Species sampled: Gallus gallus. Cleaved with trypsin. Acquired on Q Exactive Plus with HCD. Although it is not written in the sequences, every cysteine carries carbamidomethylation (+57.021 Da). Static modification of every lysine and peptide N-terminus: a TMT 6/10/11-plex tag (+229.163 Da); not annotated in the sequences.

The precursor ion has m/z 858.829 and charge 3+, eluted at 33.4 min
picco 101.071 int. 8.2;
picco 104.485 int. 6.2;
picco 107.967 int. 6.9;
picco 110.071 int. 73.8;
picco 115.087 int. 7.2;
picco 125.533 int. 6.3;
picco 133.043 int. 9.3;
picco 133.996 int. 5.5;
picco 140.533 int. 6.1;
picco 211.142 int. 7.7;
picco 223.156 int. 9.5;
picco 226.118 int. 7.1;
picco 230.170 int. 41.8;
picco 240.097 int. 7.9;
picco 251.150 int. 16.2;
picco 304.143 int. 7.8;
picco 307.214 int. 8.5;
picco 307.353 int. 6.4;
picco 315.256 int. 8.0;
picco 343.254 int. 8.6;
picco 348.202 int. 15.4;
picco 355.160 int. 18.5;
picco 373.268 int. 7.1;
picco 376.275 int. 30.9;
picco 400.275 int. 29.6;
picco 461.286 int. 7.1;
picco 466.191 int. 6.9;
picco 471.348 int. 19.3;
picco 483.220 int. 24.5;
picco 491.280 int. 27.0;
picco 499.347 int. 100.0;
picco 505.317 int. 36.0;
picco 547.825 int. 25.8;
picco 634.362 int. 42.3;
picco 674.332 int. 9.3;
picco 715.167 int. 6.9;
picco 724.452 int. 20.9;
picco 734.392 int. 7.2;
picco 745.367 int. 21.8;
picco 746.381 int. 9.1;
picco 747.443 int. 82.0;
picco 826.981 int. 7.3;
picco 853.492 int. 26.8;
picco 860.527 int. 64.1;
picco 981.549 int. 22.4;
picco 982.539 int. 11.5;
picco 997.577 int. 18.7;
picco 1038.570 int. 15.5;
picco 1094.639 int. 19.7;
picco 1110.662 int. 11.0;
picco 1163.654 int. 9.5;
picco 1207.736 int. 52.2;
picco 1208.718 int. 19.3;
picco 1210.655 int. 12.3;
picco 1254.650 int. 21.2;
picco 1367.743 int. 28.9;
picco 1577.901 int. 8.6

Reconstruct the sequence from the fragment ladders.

The precursor at m/z 858.829, charge 3+, has a neutral mass of 2573.465 Da.

y ladder (C-terminus first), start = water + proton (19.018):
y1 376.275: +357.257 = K(+229.16)
y2 505.317: +129.042 = E
y3 634.362: +129.045 = E
y4 747.443: +113.081 = L/I
y5 860.527: +113.084 = L/I
y6 997.577: +137.050 = H
y7 1110.662: +113.085 = L/I
MH+ - last y ion: 1463.81 = a gap, not read here

With a proton (1.007) as the starting point, the b ladder from the N-terminus reads:
b1 343.254: +342.247 = L/I with the terminal +229.16
b2 400.275: +57.021 = G
b3 499.347: +99.072 = V
b5 724.452: +225.105 = perhaps P + Q (order unknown)
b6 853.492: +129.040 = E
b7 981.549: +128.057 = Q
b8 1094.639: +113.090 = L/I
b9 1254.650: +160.011 = C(+57.02)
b10 1367.743: +113.093 = L/I

b 1367.743 plus y 1110.662 differs from the neutral mass plus two protons by 97.07 = P

Reading, N- to C-terminus: LGV<225.105>EQLCLPLHLLEEK (unresolved stretches are given as masses). Each L may be isoleucine.

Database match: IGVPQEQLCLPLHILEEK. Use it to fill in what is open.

PQ accounts for the 225.105 gap (calc. 225.111).
Calculated mass 2573.466 Da; observed 2573.465 Da.

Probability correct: 0.99
Peak identities:
101.071 → Q immonium
110.071 → H immonium
133.043 → C(cam) immonium
211.142 → LP internal
223.156 → LH-CO internal
226.118 → PQ internal
230.170 → tag ion
251.150 → LH internal
315.256 → a1
343.254 → b1
348.202 → PLH internal
355.160 → PQE internal
376.275 → y1
400.275 → b2
461.286 → LPLH internal
471.348 → a3
483.220 → PQEQ internal
499.347 → b3
505.317 → y2
634.362 → y3
724.452 → b5
747.443 → y4
853.492 → b6
860.527 → y5
981.549 → b7
997.577 → y6
1038.570 → y15²⁺
1094.639 → b8
1110.662 → y7
1207.736 → y8
1254.650 → b9
1367.743 → b10
1577.901 → b12